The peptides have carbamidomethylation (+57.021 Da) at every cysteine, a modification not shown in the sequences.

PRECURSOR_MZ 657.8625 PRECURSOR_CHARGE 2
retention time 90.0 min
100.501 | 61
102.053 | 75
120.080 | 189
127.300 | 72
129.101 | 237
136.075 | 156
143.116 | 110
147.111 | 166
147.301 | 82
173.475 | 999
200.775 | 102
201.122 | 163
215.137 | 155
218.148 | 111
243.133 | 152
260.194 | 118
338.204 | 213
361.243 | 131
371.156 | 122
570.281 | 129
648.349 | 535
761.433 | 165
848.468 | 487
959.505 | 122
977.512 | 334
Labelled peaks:
imm. E	102.053
y1-H2O	129.101
y1	147.111
internal-SL	201.122
internal-TL	215.137
internal-IE	243.133
y2	260.194
b3	338.204
y3	361.243
y6	648.349
y7	761.433
y8	848.468
y9-H2O	959.505
y9	977.512
Suggested sequence: (pyro)-QLIESLGTETLK
Reliability: firm
Modifications: cyclisation to pyroglutamate on the N-terminus; Molecular formula: C58H99N13O21; Theoretical neutral mass: 1313.7078 Da; Error: +2.0 ppm; Intensity explained: 59%; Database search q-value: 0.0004

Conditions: Taxon: Labeo rohita. The sample: material: intestine tissue; treatment: vehicle (PBS injection); time: 48 hours post infection. Protein cleavage by trypsin. Run on Orbitrap Fusion, fragmented with HCD.